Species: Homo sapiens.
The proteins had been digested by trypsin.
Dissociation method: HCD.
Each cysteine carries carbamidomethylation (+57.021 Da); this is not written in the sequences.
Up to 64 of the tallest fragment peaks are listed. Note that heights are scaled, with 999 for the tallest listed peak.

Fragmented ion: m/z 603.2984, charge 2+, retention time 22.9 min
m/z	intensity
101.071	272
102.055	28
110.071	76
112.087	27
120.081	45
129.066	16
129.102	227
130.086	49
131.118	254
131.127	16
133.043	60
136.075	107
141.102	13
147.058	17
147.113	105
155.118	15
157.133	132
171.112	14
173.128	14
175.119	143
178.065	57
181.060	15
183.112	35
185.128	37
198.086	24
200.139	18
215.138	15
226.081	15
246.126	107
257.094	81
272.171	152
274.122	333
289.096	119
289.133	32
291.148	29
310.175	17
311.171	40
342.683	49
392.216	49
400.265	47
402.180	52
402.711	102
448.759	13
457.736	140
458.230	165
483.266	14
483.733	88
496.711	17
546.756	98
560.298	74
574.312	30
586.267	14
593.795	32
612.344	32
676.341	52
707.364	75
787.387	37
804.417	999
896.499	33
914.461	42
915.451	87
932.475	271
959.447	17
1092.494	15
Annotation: imm. Q at 101.071 | imm. R-NH3 at 112.087 | imm. F at 120.081 | imm. C(cam) at 133.043 | y1 at 175.119 | a2 at 246.126 | y2 at 272.171 | b2 at 274.122 | internal CQ at 289.096 | internal CK at 289.133 | y3 at 400.265 | b3 at 402.180 | y6^2 at 402.711 | y7-NH3^2 at 458.230 | y8^2 at 546.756 | y4 at 560.298 | y5 at 707.364 | y6-NH3 at 787.387 | y6 at 804.417 | y7-NH3 at 915.451 | y7 at 932.475
Best hit: LCQPFCKPR 0.99
Modified residues: only the fixed ones
Molecular formula: C52H84N16O13S2
Theoretical neutral mass: 1204.5845 Da
Share of listed intensity explained: 61%
Bonds covered: 8 of 8
From protein: Ubiquitin conjugation factor E4 A (UBE4A, Q14139)
Location: 445-453
Neutral mass: 1204.582 Da
Order not fixed by the main ion series: none